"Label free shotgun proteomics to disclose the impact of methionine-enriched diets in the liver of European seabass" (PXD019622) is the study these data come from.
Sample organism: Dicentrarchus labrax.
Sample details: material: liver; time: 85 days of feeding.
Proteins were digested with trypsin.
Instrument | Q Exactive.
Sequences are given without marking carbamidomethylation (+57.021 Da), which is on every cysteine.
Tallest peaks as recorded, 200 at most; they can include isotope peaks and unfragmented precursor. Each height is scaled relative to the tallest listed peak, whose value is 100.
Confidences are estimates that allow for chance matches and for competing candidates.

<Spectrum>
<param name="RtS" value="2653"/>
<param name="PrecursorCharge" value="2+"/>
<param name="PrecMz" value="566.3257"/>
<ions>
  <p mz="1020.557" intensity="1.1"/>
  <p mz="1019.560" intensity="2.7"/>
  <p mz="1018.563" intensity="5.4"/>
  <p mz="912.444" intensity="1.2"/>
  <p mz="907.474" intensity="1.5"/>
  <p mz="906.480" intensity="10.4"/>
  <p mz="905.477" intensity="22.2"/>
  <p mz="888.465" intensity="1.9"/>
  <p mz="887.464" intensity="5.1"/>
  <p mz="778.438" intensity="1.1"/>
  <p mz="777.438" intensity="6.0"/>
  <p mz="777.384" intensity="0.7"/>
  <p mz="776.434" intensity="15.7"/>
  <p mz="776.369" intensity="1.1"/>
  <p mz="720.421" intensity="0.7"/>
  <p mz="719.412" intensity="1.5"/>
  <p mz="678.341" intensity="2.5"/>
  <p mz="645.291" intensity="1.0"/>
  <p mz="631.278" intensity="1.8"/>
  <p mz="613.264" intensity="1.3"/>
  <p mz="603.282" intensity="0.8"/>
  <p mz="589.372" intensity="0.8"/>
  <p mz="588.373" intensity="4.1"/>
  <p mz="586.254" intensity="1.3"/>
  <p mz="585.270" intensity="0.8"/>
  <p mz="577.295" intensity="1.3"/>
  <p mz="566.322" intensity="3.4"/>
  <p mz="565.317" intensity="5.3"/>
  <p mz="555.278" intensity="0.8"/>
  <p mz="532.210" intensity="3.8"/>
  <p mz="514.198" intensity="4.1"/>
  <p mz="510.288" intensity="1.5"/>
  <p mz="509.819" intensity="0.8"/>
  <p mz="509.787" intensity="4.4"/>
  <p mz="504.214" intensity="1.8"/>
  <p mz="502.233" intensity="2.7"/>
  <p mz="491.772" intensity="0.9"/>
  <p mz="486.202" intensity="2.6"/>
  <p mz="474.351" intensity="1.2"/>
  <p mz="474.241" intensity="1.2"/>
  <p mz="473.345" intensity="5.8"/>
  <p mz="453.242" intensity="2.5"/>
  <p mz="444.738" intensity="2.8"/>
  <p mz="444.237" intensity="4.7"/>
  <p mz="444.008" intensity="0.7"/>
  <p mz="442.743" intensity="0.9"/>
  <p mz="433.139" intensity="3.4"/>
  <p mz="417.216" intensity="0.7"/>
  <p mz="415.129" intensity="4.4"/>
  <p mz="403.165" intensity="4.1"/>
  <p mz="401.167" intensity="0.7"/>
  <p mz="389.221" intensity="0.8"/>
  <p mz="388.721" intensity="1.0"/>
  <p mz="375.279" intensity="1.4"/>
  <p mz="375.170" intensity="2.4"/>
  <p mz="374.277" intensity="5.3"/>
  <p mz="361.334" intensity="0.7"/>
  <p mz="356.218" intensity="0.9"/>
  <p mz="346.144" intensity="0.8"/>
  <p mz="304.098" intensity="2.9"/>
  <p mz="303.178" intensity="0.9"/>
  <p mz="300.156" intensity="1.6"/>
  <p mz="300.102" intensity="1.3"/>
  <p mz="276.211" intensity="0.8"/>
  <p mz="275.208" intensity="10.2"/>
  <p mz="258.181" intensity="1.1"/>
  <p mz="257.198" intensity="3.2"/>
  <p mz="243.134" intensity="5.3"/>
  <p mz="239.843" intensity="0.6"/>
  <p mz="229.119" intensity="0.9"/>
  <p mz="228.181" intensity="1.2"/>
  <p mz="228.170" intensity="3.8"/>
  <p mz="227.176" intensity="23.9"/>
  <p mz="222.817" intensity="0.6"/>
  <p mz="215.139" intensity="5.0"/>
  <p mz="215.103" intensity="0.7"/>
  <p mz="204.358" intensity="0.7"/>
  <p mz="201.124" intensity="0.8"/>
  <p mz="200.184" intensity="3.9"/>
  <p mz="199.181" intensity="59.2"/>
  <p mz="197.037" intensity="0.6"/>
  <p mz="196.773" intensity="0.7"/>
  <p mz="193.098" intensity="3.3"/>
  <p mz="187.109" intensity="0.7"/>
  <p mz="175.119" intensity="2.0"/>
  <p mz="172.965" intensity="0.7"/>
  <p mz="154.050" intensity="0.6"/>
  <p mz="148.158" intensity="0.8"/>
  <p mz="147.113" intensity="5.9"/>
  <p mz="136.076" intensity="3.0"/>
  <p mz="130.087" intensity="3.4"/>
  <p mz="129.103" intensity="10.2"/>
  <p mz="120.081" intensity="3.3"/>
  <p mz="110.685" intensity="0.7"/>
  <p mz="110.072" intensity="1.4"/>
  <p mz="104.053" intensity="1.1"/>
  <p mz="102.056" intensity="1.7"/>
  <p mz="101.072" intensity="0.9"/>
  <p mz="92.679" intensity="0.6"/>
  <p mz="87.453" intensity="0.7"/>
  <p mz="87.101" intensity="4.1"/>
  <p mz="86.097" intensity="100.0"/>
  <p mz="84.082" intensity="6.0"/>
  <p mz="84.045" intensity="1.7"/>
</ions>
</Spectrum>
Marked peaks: 84.045 = immonium E-H2O; 84.082 = immonium K-NH3; 86.097 = immonium L/I; 87.101 = immonium L/I isotope; 102.056 = immonium E; 104.053 = immonium M; 129.103 = y1-H2O; 130.087 = y1-NH3; 147.113 = y1; 187.109 = int(DV-CO); 199.181 = a2; 200.184 = a2 isotope; 215.103 = int(DV); 215.139 = int(LE-CO); 227.176 = b2; 228.170 = int(VK); 228.181 = b2 isotope; 243.134 = int(LE); 257.198 = y2-H2O; 258.181 = y2-NH3; 275.208 = y2; 276.211 = y2 isotope; 300.156 = int(LEG); 304.098 = int(GMD); 346.144 = int(MDV); 356.218 = b3; 374.277 = y3; 375.279 = y3 isotope; 388.721 = y7^2; 389.221 = y7^2 isotope; 403.165 = int(GMDV); 433.139 = int(EGMD); 444.237 = y8-H2O^2; 444.738 = y8-H2O^2 isotope; 453.242 = y8^2; 473.345 = y4; 474.351 = y4 isotope; 509.787 = y9^2; 510.288 = y9^2 isotope; 588.373 = y5; 589.372 = y5 isotope; 719.412 = y6; 720.421 = y6 isotope; 776.434 = y7; 777.438 = y7 isotope; 778.438 = y7 2nd isotope; 887.464 = y8-H2O; 888.465 = y8-H2O isotope; 905.477 = y8; 906.480 = y8 isotope; 1018.563 = y9; 1019.560 = y9 isotope; 1020.557 = y9 2nd isotope
Putative IDs:
- ILEGMDVVKK, probability 99%
Molecular formula: C50H90N12O15S | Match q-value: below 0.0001 | Organism: Dicentrarchus labrax